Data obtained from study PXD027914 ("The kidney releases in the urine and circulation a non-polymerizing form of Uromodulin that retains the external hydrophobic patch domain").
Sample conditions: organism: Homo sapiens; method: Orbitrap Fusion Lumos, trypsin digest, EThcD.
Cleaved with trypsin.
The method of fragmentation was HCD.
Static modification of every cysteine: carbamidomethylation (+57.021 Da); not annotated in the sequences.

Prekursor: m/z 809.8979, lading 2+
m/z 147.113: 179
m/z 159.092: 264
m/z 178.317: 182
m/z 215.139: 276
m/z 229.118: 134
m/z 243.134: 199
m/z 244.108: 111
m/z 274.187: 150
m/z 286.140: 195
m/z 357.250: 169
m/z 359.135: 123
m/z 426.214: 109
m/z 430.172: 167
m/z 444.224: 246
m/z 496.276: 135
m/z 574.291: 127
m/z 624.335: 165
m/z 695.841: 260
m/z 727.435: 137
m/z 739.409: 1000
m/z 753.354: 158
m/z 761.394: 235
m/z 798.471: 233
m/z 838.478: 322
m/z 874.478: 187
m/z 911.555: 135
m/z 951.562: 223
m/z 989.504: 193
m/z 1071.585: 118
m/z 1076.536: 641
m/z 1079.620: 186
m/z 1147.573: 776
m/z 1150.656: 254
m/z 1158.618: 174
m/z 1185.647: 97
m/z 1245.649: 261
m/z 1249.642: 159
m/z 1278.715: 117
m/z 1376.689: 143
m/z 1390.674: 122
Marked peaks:
y1: 147.113
y4: 496.276
y5: 624.335
y6: 761.394
y7: 874.478
y8: 989.504
y9: 1076.536
y10: 1147.573
y10++: 574.291
y12: 1390.674
y12++: 695.841
y13++: 753.354
b2: 229.118
b3: 286.140
int GW: 244.108
int DGW: 359.135
int DGWA: 430.172
Imm-W: 159.092
Top hit: IDGWASDLHQSYVK
Estimated probability: 99%
Modified residues: none
Molecular formula: C73H107N19O23
Neutral mass: 1617.781 Da
Termini: one end was not made by the enzyme
Order taken from the database: S11-V13